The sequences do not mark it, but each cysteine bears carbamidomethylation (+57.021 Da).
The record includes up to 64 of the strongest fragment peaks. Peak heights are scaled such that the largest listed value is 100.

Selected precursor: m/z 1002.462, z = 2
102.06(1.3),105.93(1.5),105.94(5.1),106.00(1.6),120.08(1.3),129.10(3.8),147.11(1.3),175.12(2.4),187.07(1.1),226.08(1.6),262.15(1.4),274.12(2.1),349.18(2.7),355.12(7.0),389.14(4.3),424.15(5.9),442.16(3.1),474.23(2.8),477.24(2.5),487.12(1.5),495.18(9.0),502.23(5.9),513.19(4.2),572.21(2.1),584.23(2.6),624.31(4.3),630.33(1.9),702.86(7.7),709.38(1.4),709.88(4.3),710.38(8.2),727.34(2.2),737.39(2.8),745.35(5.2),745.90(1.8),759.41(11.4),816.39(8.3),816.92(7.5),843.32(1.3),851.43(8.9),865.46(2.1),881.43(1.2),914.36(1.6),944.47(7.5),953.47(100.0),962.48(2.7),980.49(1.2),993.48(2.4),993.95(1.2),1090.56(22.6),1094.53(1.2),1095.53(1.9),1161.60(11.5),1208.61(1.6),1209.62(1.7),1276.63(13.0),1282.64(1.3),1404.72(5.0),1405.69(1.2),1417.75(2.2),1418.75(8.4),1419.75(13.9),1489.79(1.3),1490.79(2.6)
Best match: GFS[+79.9663]DIKDAPQQLFQSSR
Conf.: very high, 99%
Other possibilities: none close
Mods: phosphorylation on S3; Calculated monoisotopic mass: 2002.9150 Da; Cleavages seen: 13 of 16; Order not shown by the fragments: G1-S3, P9-Q10
Labelled peaks: 120.08 imm F; 175.12 y1; 187.07 internal DA; 262.15 y2; 274.12 b3-98; 349.18 y3; 389.14 b4-98; 477.24 y4; 487.12 b4; 502.23 b5-98; 624.31 y5; 630.33 b6-98; 702.86 y12^2; 737.39 y6; 745.35 b7-98; 759.41 y13^2; 816.39 b8-98; 816.92 y14^2; 851.43 y15-98^2; 865.46 y7; 914.36 b8; 953.47 precursor-98^2; 993.95 precursor-17^2; 1090.56 y9; 1161.60 y10; 1276.63 y11; 1282.64 b12-98; 1404.72 y12

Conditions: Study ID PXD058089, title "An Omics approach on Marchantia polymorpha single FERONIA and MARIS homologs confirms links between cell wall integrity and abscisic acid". Derived from Marchantia polymorpha. Peptides were generated by digestion with trypsin. Instrument: Q Exactive Plus; fragmentation: HCD.